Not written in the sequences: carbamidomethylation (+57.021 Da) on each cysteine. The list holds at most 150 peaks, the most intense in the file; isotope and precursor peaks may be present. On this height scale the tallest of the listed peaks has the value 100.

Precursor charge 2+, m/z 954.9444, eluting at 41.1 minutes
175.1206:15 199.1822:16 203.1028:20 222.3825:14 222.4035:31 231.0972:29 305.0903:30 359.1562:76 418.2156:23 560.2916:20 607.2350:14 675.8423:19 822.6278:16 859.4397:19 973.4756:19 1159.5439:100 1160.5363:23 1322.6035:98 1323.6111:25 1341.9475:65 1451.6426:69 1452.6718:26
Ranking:
1) TEQVEYGENGEIAAWGR (confidence 99%)
Formula: C82H121N23O30; Precursor error: +4.9 ppm; Intensity explained: 67%; Bond coverage: 10 of 16; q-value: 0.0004; Protein: Glutaminase GtaA (SMACR_06286, A0A8S8ZZ04); Organism: Sordaria macrospora; Residues the ladder does not order: T1-E2, G7-E8, G10-I12, W15-G16
Fragment assignments: 1159.54 (y11); 1322.60 (y12); 359.16 (b3); 1451.64 (y13); 231.10 (b2); 1323.61 (y12 M+1); 418.22 (y3); 203.10 (a2); 560.29 (y5); 859.44 (y8); 973.48 (y9); 175.12 (y1)

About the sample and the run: This one is from Sordaria macrospora. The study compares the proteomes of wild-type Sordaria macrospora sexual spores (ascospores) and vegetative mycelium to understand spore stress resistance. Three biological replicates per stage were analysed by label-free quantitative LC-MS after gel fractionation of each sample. Experimental condition: genotype: wild type; medium: SWG medium. The sample was digested using trypsin. Data were collected with HCD fragmentation on Q Exactive HF.